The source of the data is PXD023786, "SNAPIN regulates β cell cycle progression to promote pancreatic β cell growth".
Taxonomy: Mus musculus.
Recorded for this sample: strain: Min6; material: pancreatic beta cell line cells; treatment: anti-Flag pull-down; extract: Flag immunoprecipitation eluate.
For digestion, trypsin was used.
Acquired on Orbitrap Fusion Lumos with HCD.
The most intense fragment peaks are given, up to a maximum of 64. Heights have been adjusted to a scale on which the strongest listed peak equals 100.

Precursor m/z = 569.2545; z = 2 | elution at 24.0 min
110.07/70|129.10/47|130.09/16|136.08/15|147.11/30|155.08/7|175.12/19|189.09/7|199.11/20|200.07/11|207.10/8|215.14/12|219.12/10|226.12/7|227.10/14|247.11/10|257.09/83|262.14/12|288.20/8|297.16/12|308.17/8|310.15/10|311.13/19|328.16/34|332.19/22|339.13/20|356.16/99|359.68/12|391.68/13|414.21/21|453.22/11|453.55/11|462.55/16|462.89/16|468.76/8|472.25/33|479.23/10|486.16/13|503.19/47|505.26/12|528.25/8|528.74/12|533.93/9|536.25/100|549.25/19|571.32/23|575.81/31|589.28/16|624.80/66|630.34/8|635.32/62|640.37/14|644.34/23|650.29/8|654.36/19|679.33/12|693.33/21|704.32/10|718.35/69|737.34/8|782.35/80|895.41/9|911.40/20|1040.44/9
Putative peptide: PESSSTGTEDK [0.85]; or something else [0.15]
PTMs: none; Precursor mass error: +9.8 ppm; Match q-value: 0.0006; Measured neutral mass: 1136.494 Da; Specificity: one end was not made by the enzyme
Peaks accounted for:
m/z 129.10: y(1)-H2O
m/z 130.09: y(1)-NH3
m/z 147.11: y(1)
m/z 199.11: a(2)
m/z 227.10: b(2)
m/z 262.14: y(2)
m/z 549.25: y(5)
m/z 737.34: y(7)
m/z 911.40: y(9)
m/z 1040.44: y(10)